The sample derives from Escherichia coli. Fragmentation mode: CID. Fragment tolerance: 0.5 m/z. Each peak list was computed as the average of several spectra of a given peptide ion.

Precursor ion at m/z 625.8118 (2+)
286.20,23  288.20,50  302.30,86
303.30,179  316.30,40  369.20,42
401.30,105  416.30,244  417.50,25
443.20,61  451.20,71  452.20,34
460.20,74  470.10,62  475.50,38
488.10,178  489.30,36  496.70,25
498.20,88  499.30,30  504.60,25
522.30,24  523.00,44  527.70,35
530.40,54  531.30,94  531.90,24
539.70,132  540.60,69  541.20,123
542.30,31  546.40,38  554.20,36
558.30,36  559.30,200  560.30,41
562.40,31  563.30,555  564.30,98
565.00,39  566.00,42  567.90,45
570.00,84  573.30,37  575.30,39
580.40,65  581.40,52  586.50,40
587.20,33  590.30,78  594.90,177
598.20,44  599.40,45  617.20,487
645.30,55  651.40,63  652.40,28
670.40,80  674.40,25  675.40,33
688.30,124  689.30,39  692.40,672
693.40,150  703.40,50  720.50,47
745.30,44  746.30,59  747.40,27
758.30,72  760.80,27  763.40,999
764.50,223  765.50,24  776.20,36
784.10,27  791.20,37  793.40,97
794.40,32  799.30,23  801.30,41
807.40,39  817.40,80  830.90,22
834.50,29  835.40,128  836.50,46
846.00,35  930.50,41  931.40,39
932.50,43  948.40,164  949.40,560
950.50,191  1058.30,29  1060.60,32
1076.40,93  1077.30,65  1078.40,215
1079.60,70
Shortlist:
1) TAEWAEFLQR	0.99
Monoisotopic mass: 1249.6091 Da | Share of listed intensity explained: 68% | Protein match: Lipopolysaccharide assembly protein B (lapB, P0AB58) | Order taken from the database: T1-A2
Fragment matches: 302.30 (b3); 303.30 (y2); 416.30 (y3); 460.20 (a4); 470.10 (b4-H2O); 488.10 (b4); 489.30 (b4 M+1); 539.70 (y8(2+)); 541.20 (b5-H2O); 542.30 (b5-H2O M+1); 559.30 (b5); 560.30 (b5 M+1); 563.30 (y4); 564.30 (y4 M+1); 617.20 (precursor-H2O(2+)); 674.40 (y5-H2O); 688.30 (b6); 689.30 (b6 M+1); 692.40 (y5); 693.40 (y5 M+1); 763.40 (y6); 764.50 (y6 M+1); 817.40 (b7-H2O); 835.40 (b7); 836.50 (b7 M+1); 930.50 (b8-H2O); 932.50 (y7-NH3); 948.40 (b8); 949.40 (y7); 950.50 (y7 M+1); 1060.60 (y8-H2O); 1076.40 (b9); 1077.30 (b9 M+1); 1078.40 (y8); 1079.60 (y8 M+1)